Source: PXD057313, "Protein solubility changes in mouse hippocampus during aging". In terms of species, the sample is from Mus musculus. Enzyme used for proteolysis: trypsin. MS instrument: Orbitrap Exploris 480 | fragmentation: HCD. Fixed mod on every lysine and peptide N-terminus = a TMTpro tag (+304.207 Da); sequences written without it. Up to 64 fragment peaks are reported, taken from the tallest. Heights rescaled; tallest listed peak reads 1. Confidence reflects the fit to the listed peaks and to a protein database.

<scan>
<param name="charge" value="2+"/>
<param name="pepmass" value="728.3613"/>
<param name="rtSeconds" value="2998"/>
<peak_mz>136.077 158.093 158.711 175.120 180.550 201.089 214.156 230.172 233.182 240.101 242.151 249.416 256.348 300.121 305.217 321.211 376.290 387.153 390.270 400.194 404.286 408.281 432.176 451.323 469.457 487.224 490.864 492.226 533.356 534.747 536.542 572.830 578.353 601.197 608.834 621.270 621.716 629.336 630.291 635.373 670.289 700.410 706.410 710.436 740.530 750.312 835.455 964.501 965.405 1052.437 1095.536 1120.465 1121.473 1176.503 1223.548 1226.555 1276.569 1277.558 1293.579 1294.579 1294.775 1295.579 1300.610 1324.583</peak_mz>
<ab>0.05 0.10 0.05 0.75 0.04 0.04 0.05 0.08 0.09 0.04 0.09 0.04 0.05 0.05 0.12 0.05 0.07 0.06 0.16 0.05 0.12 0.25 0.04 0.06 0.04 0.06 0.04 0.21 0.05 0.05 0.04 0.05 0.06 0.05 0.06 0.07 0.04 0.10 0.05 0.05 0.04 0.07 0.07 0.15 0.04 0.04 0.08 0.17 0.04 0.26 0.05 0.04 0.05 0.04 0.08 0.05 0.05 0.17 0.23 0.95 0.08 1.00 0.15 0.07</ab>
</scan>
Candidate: VSSGAEEMADR (99%)
Elemental formula: C52[13C]7H99N15[15N]2O23S; Monoisotopic mass: 1454.6996 Da; Share of listed intensity explained: 31%; Bonds covered: 9 of 10; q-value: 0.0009; Protein: DNA repair protein complementing XP-C cells homolog (Xpc, P51612); Neutral mass: 1454.708 Da; Residues the ladder does not order: A9-D10
Fragment matches: 158.09: y1-NH3, 175.12: y1, 305.22: intact tag, 376.29: a1, 387.15: int GAEE, 404.29: b1, 492.23: y4, 578.35: b3, 621.27: y5, 635.37: b4, 706.41: b5, 750.31: y6, 835.46: b6, 964.50: b7, 965.41: y9, 1052.44: y10, 1095.54: b8